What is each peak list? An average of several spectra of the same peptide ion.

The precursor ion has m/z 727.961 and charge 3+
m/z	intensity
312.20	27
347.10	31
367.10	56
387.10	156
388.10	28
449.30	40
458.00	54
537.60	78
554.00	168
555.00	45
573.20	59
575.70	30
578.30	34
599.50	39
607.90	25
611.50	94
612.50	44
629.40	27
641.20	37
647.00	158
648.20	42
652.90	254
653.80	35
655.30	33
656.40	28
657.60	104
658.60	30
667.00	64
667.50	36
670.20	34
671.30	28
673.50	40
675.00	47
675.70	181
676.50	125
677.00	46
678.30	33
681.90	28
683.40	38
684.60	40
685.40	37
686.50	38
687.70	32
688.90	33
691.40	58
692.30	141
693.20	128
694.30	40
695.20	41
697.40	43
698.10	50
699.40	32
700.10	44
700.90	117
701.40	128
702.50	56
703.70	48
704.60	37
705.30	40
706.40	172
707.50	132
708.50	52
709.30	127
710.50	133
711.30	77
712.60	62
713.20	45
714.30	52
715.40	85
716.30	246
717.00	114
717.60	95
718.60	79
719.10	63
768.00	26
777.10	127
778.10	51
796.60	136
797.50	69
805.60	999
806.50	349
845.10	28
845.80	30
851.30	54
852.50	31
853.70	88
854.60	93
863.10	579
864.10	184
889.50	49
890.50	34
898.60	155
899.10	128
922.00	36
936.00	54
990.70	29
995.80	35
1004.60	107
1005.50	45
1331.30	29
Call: Q[Gln->pyro-Glu]DC[Carbamidomethyl]ADGSDEDRVLC[Carbamidomethyl]EHHR - secure
PTMs: cyclisation to pyroglutamate on Q1, carbamidomethylation on C3 and carbamidomethylation on C14
Formula: C84H128N30O35S2
Calculated mass: 2180.8600 Da
Matched intensity: 39%
From protein: Low-density lipoprotein receptor-related protein 2 (Lrp2, P98158)
Location: 3578-3595
Residues the ladder does not order: Q1-D2, R11-V12, L13-C14
Peak assignments:
| m/z | ion |
|---|---|
| 312.20 | y(2) |
| 387.10 | b(3) |
| 388.10 | b(3) isotope |
| 449.30 | y(3) |
| 458.00 | b(4) |
| 554.00 | y(8)^2 |
| 573.20 | b(5) |
| 578.30 | y(4) |
| 611.50 | y(9)^2 |
| 652.90 | y(16)^3 |
| 675.70 | y(10)^2 |
| 717.00 | b(7) |
| 777.10 | y(12)^2 |
| 796.60 | y(13)-H2O^2 |
| 805.60 | y(13)^2 |
| 851.30 | y(6) |
| 863.10 | y(14)^2 |
| 898.60 | y(15)^2 |
| 1004.60 | b(17)^2 |

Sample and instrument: Organism: Rattus norvegicus. Note that fragmentation was by CID. Fragment masses are of low resolution, good to about 0.5 m/z.